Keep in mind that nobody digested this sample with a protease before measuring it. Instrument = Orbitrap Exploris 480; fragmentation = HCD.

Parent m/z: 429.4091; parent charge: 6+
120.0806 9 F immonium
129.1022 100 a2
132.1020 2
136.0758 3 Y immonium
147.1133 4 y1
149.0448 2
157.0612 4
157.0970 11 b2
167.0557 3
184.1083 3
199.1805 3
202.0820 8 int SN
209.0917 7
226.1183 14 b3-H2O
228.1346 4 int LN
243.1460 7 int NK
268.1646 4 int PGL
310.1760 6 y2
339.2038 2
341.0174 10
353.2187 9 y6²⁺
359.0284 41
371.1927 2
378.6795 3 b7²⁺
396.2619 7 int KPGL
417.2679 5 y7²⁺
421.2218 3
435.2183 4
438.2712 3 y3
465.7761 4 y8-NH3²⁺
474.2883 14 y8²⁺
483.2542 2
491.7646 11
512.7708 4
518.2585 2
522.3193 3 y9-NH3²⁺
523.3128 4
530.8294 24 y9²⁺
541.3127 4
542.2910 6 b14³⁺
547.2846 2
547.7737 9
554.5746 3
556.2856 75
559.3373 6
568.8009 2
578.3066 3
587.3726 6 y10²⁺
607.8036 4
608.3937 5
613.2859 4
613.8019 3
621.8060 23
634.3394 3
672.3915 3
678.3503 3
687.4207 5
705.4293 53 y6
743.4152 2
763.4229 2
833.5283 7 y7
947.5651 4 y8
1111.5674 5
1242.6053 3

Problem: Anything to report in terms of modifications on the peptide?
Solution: No reportable modification.

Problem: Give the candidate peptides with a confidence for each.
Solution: {"GVSNFNHRLLEMILNKPGLKYK": "99%"}

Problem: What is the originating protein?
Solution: Aldo-keto reductase family 1 member C2 (AKR1C2, P52895, Homo sapiens), residues 164 to 185.

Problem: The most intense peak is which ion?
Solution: Identity of m/z 129.1022: a2 - the first 2 residues (GV), charge 1+, minus CO.

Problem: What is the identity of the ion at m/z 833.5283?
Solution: The ion observed at m/z 833.5283 is y7. It represents the last 7 residues (KPGLKYK), charge 1+.